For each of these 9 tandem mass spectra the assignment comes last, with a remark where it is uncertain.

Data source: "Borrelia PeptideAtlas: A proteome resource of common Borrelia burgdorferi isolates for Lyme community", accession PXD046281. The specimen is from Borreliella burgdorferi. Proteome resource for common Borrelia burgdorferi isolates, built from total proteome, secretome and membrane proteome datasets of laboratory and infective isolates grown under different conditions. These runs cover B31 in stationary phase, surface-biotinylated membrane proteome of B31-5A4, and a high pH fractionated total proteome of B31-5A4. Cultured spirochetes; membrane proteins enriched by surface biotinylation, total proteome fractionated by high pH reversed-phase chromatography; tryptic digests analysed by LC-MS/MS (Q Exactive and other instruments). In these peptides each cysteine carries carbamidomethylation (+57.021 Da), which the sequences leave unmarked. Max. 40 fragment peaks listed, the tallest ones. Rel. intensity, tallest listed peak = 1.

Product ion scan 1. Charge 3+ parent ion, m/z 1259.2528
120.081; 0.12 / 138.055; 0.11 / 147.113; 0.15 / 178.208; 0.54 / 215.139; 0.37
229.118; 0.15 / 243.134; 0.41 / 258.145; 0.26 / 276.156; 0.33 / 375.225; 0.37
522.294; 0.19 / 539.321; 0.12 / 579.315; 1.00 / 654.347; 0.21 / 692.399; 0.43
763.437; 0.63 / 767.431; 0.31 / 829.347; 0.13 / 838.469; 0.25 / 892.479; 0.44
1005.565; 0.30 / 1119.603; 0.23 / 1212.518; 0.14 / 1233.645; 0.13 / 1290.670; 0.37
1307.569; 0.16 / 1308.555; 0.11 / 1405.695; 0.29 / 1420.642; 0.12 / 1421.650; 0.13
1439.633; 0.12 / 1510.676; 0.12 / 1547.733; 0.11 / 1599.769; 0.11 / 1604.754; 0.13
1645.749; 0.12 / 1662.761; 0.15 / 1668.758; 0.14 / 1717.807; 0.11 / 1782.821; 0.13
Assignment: EIINNDM[Oxidation]YPKDVVDIAFDN[Deamidated]M[Oxidation]DGNNLEALGFVEK
Chance of being right: 50%
Close rivals: EIIN[Deamidated]NDM[Oxidation]YPKDVVDIAFDNM[Oxidation]DGNNLEALGFVEK (15%); EIINN[Deamidated]DM[Oxidation]YPKDVVDIAFDNM[Oxidation]DGNNLEALGFVEK (10%); EIINNDM[Oxidation]YPKDVVDIAFDNM[Oxidation]DGNNLEALGFVEK isolated at M+1 (10%)
The extra dalton could be deamidation or an isotope peak.
Fragment matches, assuming the first: y1 at 147.113 | y2 at 276.156 | y3 at 375.225 | y4 at 522.294 | y5 at 579.315 | y6 at 692.399 | y7 at 763.437 | y8 at 892.479 | y9 at 1005.565 | y10 at 1119.603 | y11 at 1233.645 | y12 at 1290.670 | y13 at 1405.695 | b2 at 243.134 | b13 at 1547.733 | b14 at 1662.761 | y2-H2O at 258.145 | b7-NH3 at 829.347 | b14-NH3 at 1645.749 | a2 at 215.139 | internal-DI at 229.118 | internal-PKDVV at 539.321 | internal-PKDVVD at 654.347 | F immonium at 120.081

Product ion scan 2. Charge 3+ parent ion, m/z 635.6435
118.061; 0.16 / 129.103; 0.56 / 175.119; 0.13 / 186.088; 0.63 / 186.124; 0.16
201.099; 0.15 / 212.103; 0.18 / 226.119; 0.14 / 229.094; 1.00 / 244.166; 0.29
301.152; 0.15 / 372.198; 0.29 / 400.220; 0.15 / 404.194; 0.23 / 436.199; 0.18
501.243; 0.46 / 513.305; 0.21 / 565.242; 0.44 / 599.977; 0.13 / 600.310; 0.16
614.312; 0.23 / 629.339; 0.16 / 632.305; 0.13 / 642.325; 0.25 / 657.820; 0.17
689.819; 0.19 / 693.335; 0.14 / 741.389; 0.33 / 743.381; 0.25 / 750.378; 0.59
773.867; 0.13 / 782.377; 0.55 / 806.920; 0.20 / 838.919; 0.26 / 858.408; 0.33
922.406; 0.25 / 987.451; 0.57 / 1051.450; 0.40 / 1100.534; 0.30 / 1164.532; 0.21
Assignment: [Acetyl]-GQ[Deamidated]IGKDVIEDNKENM[Oxidation]R
Chance of being right: 80%
Close rivals: [Acetyl]-GQIGKDVIEDNKENM[Oxidation]R isolated at M+1 (10%)
The extra dalton could be deamidation or an isotope peak.
Fragment matches, assuming the first: y1 at 175.119 | y3 at 436.199 | y4 at 565.242 | y5 at 693.335 | y6++ at 404.194 | y7 at 922.406 | y8 at 1051.450 | y9 at 1164.532 | y10++ at 632.305 | y11++ at 689.819 | y13++ at 782.377 | y14++ at 838.919 | y3-CH4SO at 372.198 | y4-CH4SO at 501.243 | y5-CH4SO at 629.339 | y6-CH4SO at 743.381 | y7-CH4SO at 858.408 | y8-CH4SO at 987.451 | y9-CH4SO at 1100.534 | y10-CH4SO++ at 600.310 | y11-CH4SO++ at 657.820 | y13-CH4SO++ at 750.378 | y13-NH3++ at 773.867 | y14-CH4SO++ at 806.920 | precursor-CH4SO+++ at 614.312 | internal-GKD at 301.152 | internal-GKDV at 400.220

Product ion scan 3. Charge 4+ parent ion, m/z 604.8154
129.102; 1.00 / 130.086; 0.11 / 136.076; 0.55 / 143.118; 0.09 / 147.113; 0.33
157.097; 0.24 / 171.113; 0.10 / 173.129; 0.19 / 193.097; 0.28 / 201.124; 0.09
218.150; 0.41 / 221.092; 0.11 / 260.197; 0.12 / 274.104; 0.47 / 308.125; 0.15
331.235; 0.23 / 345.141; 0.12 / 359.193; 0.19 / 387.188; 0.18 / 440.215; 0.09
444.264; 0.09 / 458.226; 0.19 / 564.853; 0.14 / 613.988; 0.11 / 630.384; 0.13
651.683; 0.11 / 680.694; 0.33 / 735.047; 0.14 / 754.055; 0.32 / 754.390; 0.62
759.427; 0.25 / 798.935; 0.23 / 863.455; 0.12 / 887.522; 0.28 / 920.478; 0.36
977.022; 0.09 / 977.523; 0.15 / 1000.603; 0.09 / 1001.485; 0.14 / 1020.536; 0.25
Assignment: [Acetyl]-LGYSINEHDTDKIKEAGELLK isolated at M+1
Chance of being right: 99%
Fragment matches: y1 at 147.113 | y2 at 260.197 | y6 at 630.384 | y7 at 759.427 | y8 at 887.522 | y8++ at 444.264 | y9 at 1000.603 | y10++ at 564.853 | y14++ at 798.935 | y15++ at 863.455 | y16++ at 920.478 | y16+++ at 613.988 | y17++ at 977.022 | y17+++ at 651.683 | y18++ at 1020.536 | y18+++ at 680.694 | y19+++ at 735.047 | y20+++ at 754.055 | y1-H2O at 129.102 | y1-NH3 at 130.086 | internal-SI-CO at 173.129 | internal-GY-CO at 193.097 | internal-SI at 201.124 | internal-GY at 221.092 | internal-GYS at 308.125 | Y immonium at 136.076 | y20+++ isotope at 754.390 | y17++ isotope at 977.523

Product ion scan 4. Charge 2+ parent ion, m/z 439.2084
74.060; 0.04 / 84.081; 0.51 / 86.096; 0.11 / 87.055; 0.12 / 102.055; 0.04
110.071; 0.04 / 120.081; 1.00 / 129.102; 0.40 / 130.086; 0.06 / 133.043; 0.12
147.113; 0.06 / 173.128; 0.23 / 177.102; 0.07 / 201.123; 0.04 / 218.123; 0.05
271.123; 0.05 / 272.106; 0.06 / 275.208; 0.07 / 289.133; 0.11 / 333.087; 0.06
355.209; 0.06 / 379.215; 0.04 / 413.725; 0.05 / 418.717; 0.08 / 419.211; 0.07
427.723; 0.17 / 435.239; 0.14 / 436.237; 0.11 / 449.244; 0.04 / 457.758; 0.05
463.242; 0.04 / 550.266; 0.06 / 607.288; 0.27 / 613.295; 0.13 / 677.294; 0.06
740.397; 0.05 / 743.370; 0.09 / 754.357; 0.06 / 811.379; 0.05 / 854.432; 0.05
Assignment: none found

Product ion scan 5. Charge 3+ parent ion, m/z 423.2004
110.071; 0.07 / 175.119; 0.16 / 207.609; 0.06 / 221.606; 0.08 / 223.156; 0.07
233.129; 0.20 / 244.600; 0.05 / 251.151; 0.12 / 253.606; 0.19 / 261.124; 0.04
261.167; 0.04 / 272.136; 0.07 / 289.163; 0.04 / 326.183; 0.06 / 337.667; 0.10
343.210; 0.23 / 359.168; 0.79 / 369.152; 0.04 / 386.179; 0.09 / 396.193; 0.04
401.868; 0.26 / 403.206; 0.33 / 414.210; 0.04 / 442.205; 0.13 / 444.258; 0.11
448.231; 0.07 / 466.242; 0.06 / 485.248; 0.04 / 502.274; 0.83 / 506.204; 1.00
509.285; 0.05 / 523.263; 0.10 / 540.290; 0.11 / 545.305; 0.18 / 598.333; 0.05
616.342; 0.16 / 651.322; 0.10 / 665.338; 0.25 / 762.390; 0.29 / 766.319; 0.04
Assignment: RSDM[Oxidation]PYVNNR
Chance of being right: 99%
Fragment matches: y1 at 175.119 | y2 at 289.163 | y3 at 403.206 | y4 at 502.274 | y5 at 665.338 | y6 at 762.390 | b3 at 359.168 | b4 at 506.204 | b4++ at 253.606 | b6 at 766.319 | y2-NH3 at 272.136 | y3-NH3 at 386.179 | y4-NH3 at 485.248 | b4-CH4SO at 442.205 | b4-H2O++ at 244.600 | precursor-CH4SO+++ at 401.868 | internal-PY-CO at 233.129 | internal-PY at 261.124

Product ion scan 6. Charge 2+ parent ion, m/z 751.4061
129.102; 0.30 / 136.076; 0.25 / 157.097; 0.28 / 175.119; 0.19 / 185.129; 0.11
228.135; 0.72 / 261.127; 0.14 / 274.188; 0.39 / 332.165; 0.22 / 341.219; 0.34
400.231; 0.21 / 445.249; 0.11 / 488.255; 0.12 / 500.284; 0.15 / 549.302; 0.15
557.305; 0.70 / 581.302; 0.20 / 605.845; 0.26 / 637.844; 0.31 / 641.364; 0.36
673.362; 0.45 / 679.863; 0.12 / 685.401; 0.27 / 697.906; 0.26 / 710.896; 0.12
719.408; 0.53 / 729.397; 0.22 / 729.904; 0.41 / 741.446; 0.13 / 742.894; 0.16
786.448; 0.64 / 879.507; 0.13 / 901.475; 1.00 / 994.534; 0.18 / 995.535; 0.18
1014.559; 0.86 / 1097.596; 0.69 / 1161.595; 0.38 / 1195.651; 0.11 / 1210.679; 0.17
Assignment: [Acetyl]-IALM[Oxidation]IDTKGPEVR isolated at M+1
Chance of being right: 90%
Fragment matches: y1 at 175.119 | y2 at 274.188 | y4 at 500.284 | y5 at 557.305 | y6 at 685.401 | y7 at 786.448 | y8 at 901.475 | y9 at 1014.559 | y10 at 1161.595 | y10++ at 581.302 | y11++ at 637.844 | y12++ at 673.362 | y10-CH4SO at 1097.596 | y10-CH4SO++ at 549.302 | y11-CH4SO at 1210.679 | y11-CH4SO++ at 605.845 | y12-CH4SO++ at 641.364 | internal-AL at 185.129 | internal-LM[Oxidation] at 261.127 | internal-ALM[Oxidation] at 332.165 | internal-ALM[Oxidation]I at 445.249

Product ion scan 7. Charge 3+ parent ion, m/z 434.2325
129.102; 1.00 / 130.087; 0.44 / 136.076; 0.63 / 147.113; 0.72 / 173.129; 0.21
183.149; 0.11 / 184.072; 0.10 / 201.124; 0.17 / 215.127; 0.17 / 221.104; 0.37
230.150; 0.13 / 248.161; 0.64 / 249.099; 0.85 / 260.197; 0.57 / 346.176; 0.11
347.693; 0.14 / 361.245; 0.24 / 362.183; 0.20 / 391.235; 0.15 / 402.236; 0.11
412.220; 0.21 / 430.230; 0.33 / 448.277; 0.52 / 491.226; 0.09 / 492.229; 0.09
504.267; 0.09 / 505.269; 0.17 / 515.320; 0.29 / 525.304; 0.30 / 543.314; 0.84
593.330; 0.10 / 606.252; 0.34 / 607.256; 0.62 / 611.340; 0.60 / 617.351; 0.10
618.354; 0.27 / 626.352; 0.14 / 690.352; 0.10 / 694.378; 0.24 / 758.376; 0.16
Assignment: KVDSLM[Oxidation]YSLTK
Chance of being right: 99%
Fragment matches: y1 at 147.113 | y2 at 248.161 | y3 at 361.245 | y4 at 448.277 | y5 at 611.340 | y6 at 758.376 | b4 at 430.230 | b5 at 543.314 | b6 at 690.352 | y1-H2O at 129.102 | y1-NH3 at 130.087 | y2-H2O at 230.150 | y5-H2O at 593.330 | y6-CH4SO at 694.378 | b4-H2O at 412.220 | b5-H2O at 525.304 | b6-CH4SO at 626.352 | a4 at 402.236 | a5 at 515.320 | internal-SL-CO at 173.129 | internal-SL at 201.124 | Y immonium at 136.076

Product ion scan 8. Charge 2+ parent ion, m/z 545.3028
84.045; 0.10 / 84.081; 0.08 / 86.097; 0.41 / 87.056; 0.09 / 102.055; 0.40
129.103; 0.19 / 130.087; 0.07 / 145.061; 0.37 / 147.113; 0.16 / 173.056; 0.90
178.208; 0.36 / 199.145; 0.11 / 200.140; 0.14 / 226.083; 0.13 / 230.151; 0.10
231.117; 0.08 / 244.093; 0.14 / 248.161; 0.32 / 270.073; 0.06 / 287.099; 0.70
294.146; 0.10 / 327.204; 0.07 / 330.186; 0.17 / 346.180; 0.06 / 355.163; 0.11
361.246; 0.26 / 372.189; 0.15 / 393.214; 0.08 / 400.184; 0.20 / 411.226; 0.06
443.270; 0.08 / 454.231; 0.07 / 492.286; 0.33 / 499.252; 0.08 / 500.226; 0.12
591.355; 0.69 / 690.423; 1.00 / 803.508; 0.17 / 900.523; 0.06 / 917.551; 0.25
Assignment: [Acetyl]-EN[Deamidated]IVVMLTK
Chance of being right: 80%
Close rivals: [Acetyl]-ENIVVMLTK isolated at M+1 (10%)
The extra dalton could be deamidation or an isotope peak.
Fragment matches, assuming the first: y1 at 147.113 | y2 at 248.161 | y3 at 361.246 | y4 at 492.286 | y5 at 591.355 | y6 at 690.423 | y7 at 803.508 | y1-H2O at 129.103 | y1-NH3 at 130.087 | y2-H2O at 230.151 | y8-H2O at 900.523 | internal-VV at 199.145 | internal-VM at 231.117 | internal-VVM at 330.186 | internal-MLT at 346.180 | internal-IVVM at 443.270 | E-H2O immonium at 84.045 | K-NH3 immonium at 84.081 | L/I immonium at 86.097 | E immonium at 102.055

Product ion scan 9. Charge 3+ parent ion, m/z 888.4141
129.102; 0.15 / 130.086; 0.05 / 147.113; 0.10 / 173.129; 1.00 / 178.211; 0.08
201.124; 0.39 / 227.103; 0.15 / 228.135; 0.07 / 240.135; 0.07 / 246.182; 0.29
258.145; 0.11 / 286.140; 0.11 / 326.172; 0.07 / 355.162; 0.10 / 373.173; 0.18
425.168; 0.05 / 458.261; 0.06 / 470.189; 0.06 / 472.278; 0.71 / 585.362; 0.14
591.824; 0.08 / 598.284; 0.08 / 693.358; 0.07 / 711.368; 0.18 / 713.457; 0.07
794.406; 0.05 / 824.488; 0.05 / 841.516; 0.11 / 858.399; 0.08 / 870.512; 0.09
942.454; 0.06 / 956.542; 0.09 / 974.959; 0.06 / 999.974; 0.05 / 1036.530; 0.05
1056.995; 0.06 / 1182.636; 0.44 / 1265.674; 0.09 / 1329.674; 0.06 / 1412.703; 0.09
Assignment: unknown